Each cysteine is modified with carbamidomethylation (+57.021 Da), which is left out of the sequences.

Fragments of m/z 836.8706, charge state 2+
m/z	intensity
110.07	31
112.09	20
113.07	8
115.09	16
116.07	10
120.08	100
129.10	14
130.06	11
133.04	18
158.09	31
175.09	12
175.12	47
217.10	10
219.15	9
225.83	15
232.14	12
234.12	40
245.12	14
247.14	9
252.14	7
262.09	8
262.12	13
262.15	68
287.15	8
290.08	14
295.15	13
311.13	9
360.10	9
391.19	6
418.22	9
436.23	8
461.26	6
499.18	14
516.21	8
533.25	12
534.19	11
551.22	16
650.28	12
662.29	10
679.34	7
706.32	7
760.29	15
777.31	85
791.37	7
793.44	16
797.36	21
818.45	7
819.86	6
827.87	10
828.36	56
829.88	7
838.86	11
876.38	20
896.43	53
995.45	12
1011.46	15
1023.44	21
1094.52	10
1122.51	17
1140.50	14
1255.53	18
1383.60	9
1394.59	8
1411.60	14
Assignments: 112.09 = Imm-R-17 | 120.08 = Imm-F | 133.04 = Imm-C(cam) | 158.09 = y1-17 | 175.12 = y1 | 219.15 = internal VF-28 | 234.12 = a2 | 245.12 = y2-17 | 247.14 = internal VF | 262.09 = internal CE-28 | 262.12 = b2 | 262.15 = y2 | 290.08 = internal CE | 360.10 = internal DED | 391.19 = y3 | 418.22 = b3 | 533.25 = b4 | 551.22 = y4 | 650.28 = y5 | 662.29 = b5 | 706.32 = y11^2 | 760.29 = b6-17 | 777.31 = b6 | 797.36 = y6 | 827.87 = precursor-18^2 | 828.36 = precursor-17^2 | 876.38 = b7 | 896.43 = y7 | 995.45 = a8 | 1011.46 = y8 | 1023.44 = b8 | 1094.52 = a9 | 1122.51 = b9 | 1140.50 = y9 | 1255.53 = y10 | 1383.60 = a11 | 1394.59 = b11-17 | 1411.60 = b11
Peptide call: NFRDEDVFVCESR, probability 0.99
Formula: C70H105N21O25S | Theoretical neutral mass: 1671.7311 Da | Explained intensity: 75% | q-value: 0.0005 | Taxon: Homo sapiens | Order taken from the database: N1-F2

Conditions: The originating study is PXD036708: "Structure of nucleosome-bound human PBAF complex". The material is from Homo sapiens. Sample conditions: strain: Expi293F; material: purified recombinant PBAF complex bound to acetylated nucleosome; treatment: DSS cross-linking with ADP-BeF3. Proteins were proteolysed with trypsin. Fragmentation was carried out by HCD, with Q Exactive as the instrument.